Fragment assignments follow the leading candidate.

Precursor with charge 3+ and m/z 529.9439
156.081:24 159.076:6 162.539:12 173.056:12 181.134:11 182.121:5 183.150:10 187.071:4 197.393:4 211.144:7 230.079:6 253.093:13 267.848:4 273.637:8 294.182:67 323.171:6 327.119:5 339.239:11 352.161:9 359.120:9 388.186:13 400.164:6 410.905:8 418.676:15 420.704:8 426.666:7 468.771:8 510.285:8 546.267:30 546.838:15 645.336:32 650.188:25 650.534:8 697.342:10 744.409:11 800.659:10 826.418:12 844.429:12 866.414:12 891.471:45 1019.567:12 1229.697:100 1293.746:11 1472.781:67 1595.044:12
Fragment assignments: y2 +FK at 294.182 | y4 +HD at 546.267 | y4²⁺ at 273.637 | y5 +V at 645.336 | y5²⁺ at 323.171 | y6 +V at 744.409 | y7 +F at 891.471 | y8 +K at 1019.567 | y8²⁺ at 510.285 | y10 +PL at 1229.697 | y13 +GGE at 1472.781 | b2 +N(+0.98)G at 173.056 | b3 +G at 230.079 | b4 +E at 359.120 | b7 +PLK at 697.342 | b8 +F at 844.429 | b8-H2O at 826.418 | internal GE-CO at 159.076 | internal PL-CO at 183.150 | internal GE at 187.071 | internal PL at 211.144 | internal HD at 253.093 | internal PLK at 339.239 | internal VHD at 352.161 | internal HDF at 400.164
Putative peptide: N(+0.98)GGEPLKFVVHDFK
Est. probability: 0.50
Not ruled out: N(+0.98)GGEPIKFVVHDFK - 0.50
Leucine and isoleucine cannot be told apart here.
Observed mass: 1586.810 Da

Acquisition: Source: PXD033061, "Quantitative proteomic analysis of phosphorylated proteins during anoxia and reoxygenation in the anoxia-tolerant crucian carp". Source species: Carassius carassius. The sample: material: brain; extract: phosphopeptides (TiO2 enrichment). Proteins were cut into peptides with trypsin. MS used: Q Exactive.